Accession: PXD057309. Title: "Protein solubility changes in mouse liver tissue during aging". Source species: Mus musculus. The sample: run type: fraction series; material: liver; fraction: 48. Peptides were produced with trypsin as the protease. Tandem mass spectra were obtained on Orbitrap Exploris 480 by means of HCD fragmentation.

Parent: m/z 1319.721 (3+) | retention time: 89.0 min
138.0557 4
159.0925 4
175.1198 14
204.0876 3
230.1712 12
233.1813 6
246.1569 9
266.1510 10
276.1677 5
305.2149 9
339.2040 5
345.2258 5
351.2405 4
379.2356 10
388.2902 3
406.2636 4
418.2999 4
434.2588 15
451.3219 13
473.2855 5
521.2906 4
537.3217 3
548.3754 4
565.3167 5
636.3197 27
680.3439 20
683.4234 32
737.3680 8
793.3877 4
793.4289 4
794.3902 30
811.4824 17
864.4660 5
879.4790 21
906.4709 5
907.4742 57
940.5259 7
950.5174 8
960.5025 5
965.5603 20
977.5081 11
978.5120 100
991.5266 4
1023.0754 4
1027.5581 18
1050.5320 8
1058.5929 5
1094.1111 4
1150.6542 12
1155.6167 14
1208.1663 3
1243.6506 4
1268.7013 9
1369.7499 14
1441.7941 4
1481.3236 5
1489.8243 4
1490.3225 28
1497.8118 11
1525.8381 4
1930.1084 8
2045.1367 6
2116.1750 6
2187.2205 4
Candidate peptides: {"(tmtpro)-ESDTGLAPPALWDLAADK(tmtpro)QTLQSEQPLQVAR": "almost certain, 99%"}
Modifications: a TMTpro tag on the N-terminus and a TMTpro tag on K18 | Calculated monoisotopic mass: 3956.1140 Da | Matched intensity: 85% | Bond coverage: 27 of 30 | From protein: 26S proteasome regulatory subunit 7 (Psmc2, P46471) | Position in protein: 67-97 | Taxon: Mus musculus
Fragment assignments:
138.0557 4 none
159.0925 4 imm(W)
175.1198 14 y1
204.0876 3 none
230.1712 12 none
233.1813 6 none
246.1569 9 y2
266.1510 10 int APP
276.1677 5 none
305.2149 9 whole tag
339.2040 5 int QPL
345.2258 5 y3
351.2405 4 none
379.2356 10 int LAPP
388.2902 3 none
406.2636 4 a1
418.2999 4 none
434.2588 15 b1
451.3219 13 none
473.2855 5 y4
521.2906 4 b2
537.3217 3 none
548.3754 4 none
565.3167 5 int PPALW
636.3197 27 b3
680.3439 20 int PPALWD
683.4234 32 y6
737.3680 8 b4
793.3877 4 none
793.4289 4 none
794.3902 30 b5
811.4824 17 y7
864.4660 5 none
879.4790 21 a6
906.4709 5 none
907.4742 57 b6
940.5259 7 y8
950.5174 8 a7
960.5025 5 b7-H2O
965.5603 20 y14(2+)
977.5081 11 none
978.5120 100 b7
991.5266 4 none
1023.0754 4 y15(2+)
1027.5581 18 y9
1050.5320 8 none
1058.5929 5 y16(2+)
1094.1111 4 y17(2+)
1150.6542 12 y18(2+)
1155.6167 14 y10
1208.1663 3 y19(2+)
1243.6506 4 b10
1268.7013 9 y11
1369.7499 14 y12
1441.7941 4 y23(2+)
1481.3236 5 y24-H2O(2+)
1489.8243 4 none
1490.3225 28 y24(2+)
1497.8118 11 y13
1525.8381 4 y25(2+)
1930.1084 8 y14
2045.1367 6 y15
2116.1750 6 y16
2187.2205 4 y17